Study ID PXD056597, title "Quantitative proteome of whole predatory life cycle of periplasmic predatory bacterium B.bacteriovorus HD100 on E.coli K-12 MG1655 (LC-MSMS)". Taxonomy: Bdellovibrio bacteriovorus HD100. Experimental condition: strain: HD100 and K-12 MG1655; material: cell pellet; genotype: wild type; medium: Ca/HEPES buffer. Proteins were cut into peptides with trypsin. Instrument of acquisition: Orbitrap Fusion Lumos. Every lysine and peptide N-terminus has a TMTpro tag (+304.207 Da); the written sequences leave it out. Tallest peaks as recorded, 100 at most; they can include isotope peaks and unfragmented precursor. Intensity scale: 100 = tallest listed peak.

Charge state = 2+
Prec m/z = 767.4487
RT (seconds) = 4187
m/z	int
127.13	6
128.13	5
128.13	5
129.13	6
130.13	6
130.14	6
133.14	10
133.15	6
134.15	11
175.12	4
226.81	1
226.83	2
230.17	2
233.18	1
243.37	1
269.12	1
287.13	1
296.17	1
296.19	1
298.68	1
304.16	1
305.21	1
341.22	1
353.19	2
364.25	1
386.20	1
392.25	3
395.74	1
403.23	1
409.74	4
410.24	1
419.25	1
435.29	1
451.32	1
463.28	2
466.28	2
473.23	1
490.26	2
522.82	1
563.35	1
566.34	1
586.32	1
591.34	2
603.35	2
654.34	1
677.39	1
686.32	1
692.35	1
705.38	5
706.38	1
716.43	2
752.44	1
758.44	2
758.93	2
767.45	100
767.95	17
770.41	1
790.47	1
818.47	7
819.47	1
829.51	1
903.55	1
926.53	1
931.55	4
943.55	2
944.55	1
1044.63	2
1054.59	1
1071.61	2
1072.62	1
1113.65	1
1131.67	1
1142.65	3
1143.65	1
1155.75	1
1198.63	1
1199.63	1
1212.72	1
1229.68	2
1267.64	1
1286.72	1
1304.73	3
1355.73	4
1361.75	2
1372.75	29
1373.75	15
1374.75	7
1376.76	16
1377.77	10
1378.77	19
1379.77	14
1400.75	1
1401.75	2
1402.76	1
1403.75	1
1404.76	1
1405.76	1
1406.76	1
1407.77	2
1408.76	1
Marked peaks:
* 127.13 = reporter
* 128.13 = reporter
* 128.13 = reporter
* 129.13 = reporter
* 130.13 = reporter
* 130.14 = reporter
* 133.14 = reporter
* 133.15 = reporter
* 134.15 = reporter
* 175.12 = y1
* 287.13 = y2-NH3
* 304.16 = y2
* 305.21 = cleaved tag
* 341.22 = internal NLI
* 364.25 = a1
* 386.20 = y3-NH3
* 392.25 = b1
* 403.23 = y3
* 435.29 = a2
* 463.28 = b2
* 473.23 = y4-NH3
* 490.26 = y4
* 563.35 = a3
* 586.32 = y5-NH3
* 591.34 = b3
* 603.35 = y5
* 677.39 = a4
* 705.38 = b4
* 706.38 = b4 isotope
* 716.43 = y6
* 758.44 = p-H2O^2
* 758.93 = p-NH3^2
* 767.45 = p^2
* 767.95 = p^2 isotope
* 790.47 = a5
* 818.47 = b5
* 819.47 = b5 isotope
* 829.51 = y7
* 903.55 = a6
* 926.53 = y8-NH3
* 931.55 = b6
* 943.55 = y8
* 944.55 = y8 isotope
* 1044.63 = b7
* 1054.59 = y9-NH3
* 1071.61 = y9
* 1072.62 = y9 isotope
* 1113.65 = b8-H2O
* 1131.67 = b8
* 1142.65 = y10
* 1143.65 = y10 isotope
* 1212.72 = b9-H2O
Best candidate: SAQNLILSVER (99%)
Mods: only the fixed ones
Precursor error: -1.2 ppm
Intensity explained: 61%
Backbone bonds with an ion: 10 of 10
Order not shown by the fragments: none